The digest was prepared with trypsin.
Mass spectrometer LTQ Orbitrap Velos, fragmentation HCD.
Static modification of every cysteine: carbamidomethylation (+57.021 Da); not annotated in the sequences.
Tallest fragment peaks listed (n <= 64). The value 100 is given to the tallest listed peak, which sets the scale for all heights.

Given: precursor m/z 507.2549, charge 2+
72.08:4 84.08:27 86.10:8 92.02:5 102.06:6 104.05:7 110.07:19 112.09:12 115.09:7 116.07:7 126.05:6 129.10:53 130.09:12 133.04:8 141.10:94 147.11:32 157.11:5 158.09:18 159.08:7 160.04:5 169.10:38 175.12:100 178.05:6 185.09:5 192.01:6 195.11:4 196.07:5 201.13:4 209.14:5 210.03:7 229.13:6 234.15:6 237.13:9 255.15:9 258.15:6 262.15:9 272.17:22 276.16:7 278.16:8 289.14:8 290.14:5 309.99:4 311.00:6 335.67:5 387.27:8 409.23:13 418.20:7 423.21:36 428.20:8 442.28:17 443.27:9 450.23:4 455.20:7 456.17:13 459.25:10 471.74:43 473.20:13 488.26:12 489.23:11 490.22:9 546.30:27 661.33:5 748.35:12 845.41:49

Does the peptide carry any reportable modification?
Negative.

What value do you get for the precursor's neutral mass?
From (m/z − 1.00728) × 2 we get 1012.495 Da.

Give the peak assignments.
y(1) 175.12
y(2) 290.14
y(3) 418.20
y(4) 546.30
y(5) 661.33
y(7) 845.41
y(7) 2+ 423.21
y(8) 2+ 471.74
b(2) 169.10
y(1)-H2O 157.11
y(1)-NH3 158.09
a(2) 141.10
int. PS 185.09
int. PP 195.11
immonium K-NH3 84.08
immonium R-NH3 112.09

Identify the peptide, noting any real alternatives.
APPSDKQDR
Reliability: 0.99
Other contenders: none found